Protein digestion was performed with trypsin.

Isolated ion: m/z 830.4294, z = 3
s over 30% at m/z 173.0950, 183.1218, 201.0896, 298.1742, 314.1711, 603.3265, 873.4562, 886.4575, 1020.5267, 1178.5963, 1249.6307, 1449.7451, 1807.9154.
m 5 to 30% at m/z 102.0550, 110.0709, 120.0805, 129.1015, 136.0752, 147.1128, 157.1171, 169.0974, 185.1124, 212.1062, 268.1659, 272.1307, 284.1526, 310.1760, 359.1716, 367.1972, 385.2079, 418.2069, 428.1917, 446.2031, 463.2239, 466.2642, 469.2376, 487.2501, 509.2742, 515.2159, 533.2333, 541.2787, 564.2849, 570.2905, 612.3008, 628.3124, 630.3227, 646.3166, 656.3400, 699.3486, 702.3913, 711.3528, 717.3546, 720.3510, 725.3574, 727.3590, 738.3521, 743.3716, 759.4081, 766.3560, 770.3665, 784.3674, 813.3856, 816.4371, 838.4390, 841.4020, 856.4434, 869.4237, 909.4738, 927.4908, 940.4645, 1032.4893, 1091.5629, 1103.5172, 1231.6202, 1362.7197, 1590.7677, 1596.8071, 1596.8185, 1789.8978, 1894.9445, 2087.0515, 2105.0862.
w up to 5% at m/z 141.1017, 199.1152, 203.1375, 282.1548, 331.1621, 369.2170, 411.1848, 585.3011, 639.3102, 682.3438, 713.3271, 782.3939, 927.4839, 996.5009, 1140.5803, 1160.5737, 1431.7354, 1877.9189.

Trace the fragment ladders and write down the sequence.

The precursor sits at m/z 830.4294 with charge 3+, so the neutral mass is 2488.266 Da.

Here is the y series, read from the C-terminus and starting from water plus a proton (19.018):
y1 147.1128: +128.0950 = K
y2 310.1760: +163.0632 = Y
y 466.2642: +156.0882 = a gap consistent with R, or G + V
y 603.3265: +137.0623 = H
y 702.3913: +99.0648 = V
y 816.4371: +114.0458 = N
y 873.4562: +57.0191 = G
y 1020.5267: +147.0705 = F
y 1091.5629: +71.0362 = A
y 1178.5963: +87.0334 = S
y 1249.6307: +71.0344 = A
y 1362.7197: +113.0890 = L/I
y 1449.7451: +87.0254 = S
y 1596.8185: +147.0734 = F
y 1807.9154: +211.0969 = a gap consistent with N + P
y 1894.9445: +87.0291 = S
y 2105.0862: +210.1417 = a gap consistent with L/I + P
How far from the last y ion to MH+? 384.19 = a stretch of undetermined residues

b ions, from the N-terminus, starting at a proton (1.007):
b2 201.0896: +200.0823 = a gap consistent with A + E
b3 314.1711: +113.0815 = L/I
b4 385.2079: +71.0368 = A

Combined: [200.0823 Da]LA[210.1417 Da]S[211.0969 Da]FSLASAFGNVH[156.0882 Da]YK. These steps give only the mass of each gap. I and L are not distinguished.

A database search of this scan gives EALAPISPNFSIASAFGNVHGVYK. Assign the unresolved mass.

200.0823 Da is EA, whose residues add up to 200.080.
210.1417 Da is PI, whose residues add up to 210.137.
211.0969 Da is PN, whose residues add up to 211.096.
156.0882 Da is GV, whose residues add up to 156.090.
Calculated mass 2488.275 Da; observed 2488.266 Da.

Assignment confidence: very strong
Marked peaks: {"102.06": "a1", "110.07": "imm H", "120.08": "imm F", "129.10": "y1-H2O", "136.08": "imm Y", "141.10": "int(AP-CO)", "147.11": "y1", "169.10": "int(AP)", "201.09": "b2", "298.17": "int(PIS)", "310.18": "y2", "314.17": "b3", "359.17": "int(PNF)", "367.20": "b4-H2O", "385.21": "b4", "418.21": "int(FGNV)", "446.20": "int(SPNF)", "466.26": "y4", "509.27": "int(PISPN)", "603.33": "y5", "630.32": "int(PNFSIA)", "656.34": "int(PISPNF)", "702.39": "y6", "816.44": "y7", "873.46": "y8", "1020.53": "y9", "1091.56": "y10", "1178.60": "y11", "1231.62": "y12-H2O", "1249.63": "y12", "1362.72": "y13", "1431.74": "y14-H2O", "1449.75": "y14", "1596.82": "y15", "1789.90": "y17-H2O", "1807.92": "y17", "1877.92": "y18-NH3", "1894.94": "y18", "2105.09": "y20"}